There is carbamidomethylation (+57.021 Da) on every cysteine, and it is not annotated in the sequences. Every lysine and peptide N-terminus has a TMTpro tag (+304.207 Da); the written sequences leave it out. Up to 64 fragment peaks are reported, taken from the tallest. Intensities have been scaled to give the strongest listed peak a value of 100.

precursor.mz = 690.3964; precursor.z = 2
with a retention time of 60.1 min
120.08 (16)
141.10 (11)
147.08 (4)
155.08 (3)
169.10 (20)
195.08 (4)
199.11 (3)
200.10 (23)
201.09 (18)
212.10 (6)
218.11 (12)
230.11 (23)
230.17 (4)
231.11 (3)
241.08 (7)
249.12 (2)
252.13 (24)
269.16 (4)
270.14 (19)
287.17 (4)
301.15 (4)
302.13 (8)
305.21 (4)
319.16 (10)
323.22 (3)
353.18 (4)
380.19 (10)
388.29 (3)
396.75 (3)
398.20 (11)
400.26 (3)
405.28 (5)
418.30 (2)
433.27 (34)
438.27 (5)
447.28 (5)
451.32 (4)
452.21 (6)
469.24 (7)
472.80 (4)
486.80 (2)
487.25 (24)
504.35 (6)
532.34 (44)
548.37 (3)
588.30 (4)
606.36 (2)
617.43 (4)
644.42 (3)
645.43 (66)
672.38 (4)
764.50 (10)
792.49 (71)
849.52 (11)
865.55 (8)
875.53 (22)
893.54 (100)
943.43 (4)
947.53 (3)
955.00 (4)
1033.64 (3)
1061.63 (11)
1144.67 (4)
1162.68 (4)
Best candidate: QVLFTPATQA - 99%
Mass error: +0.1 ppm | Share of listed intensity explained: 85% | Source protein: E3 ubiquitin-protein ligase UBR4 (Ubr4, A2AN08) | Protein's organism: Mus musculus | Precursor neutral mass: 1378.778 Da | Residues the ladder does not order: P6-A7, Q9-A10
Explained peaks:
- 218.11: y2
- 319.16: y3
- 487.25: y5
- 588.30: y6
- 947.53: y9
- 433.27: b1
- 532.34: b2
- 645.43: b3
- 792.49: b4
- 893.54: b5
- 1061.63: b7
- 1162.68: b8
- 200.10: y2-H2O
- 201.09: y2-NH3
- 301.15: y3-H2O
- 302.13: y3-NH3
- 469.24: y5-H2O
- 875.53: b5-H2O
- 1144.67: b8-H2O
- 405.28: a1
- 504.35: a2
- 617.43: a3
- 764.50: a4
- 865.55: a5
- 1033.64: a7
- 141.10: internal PA-CO
- 169.10: internal PA
- 199.11: internal TP
- 212.10: internal TQ-H2O
- 230.11: internal TQ
- 231.11: internal FT-H2O
- 249.12: internal FT
- 252.13: internal TPA-H2O
- 270.14: internal TPA
- 398.20: internal PATQ
- 120.08: imm(F)
- 305.21: cleaved tag

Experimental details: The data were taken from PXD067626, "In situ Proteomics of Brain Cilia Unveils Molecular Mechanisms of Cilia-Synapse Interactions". The sample is from Mus musculus. The protease here was trypsin. These are HCD spectra.